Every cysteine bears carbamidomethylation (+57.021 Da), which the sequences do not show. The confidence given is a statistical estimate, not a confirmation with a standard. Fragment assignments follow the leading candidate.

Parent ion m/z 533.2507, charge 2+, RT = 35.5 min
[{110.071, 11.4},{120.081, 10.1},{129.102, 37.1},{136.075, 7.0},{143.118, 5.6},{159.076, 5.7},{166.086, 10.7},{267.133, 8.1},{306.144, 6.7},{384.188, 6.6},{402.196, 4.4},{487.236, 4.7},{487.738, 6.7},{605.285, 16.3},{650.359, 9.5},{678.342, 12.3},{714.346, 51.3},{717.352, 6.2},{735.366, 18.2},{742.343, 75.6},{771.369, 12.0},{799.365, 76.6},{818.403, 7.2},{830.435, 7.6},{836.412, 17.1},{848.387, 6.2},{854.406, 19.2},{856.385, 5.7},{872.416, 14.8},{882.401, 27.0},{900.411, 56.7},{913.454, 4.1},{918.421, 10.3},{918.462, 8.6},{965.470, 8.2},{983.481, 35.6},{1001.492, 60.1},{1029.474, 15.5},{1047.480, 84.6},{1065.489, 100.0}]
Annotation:
ion	m/z
precursor	1065.489
b7	799.365
b6	742.343
b8	900.411
a6	714.346
b8-18	882.401
b7-64	735.366
b8-64	836.412
b5	605.285
a8	872.416
b6-64	678.342
a7	771.369
H immonium	110.071
y1	166.086
F immonium	120.081
y8	918.462
y2	267.133
y3-18	306.144
y7-18^2	402.196
Likeliest peptide: M[+15.9949]PRFGHGTF (high, 99%)
Mods: oxidation on M1; Elemental formula: C48H68N14O12S; Calculated mass: 1064.4862 Da; Share of listed intensity explained: 60%; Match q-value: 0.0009; Source protein: Haloacid dehalogenase-like hydrolase domain-containing 5 (HDHD5, Q9BXW7); Protein positions: 247-255

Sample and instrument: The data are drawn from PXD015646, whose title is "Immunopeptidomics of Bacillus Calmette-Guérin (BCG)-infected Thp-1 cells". Recorded for this sample: organism: Homo sapiens infected with Mycobacterium bovis BCG; strain: THP-1; material: macrophage-like cells (PMA-differentiated); treatment: infection with BCG-GFP; extract: HLA class I-bound peptides (W6/32 immunoprecipitation); fraction: pooled even HPLC fractions. Peptides analyzed as is, no protease digest. Measured on Orbitrap Fusion Lumos.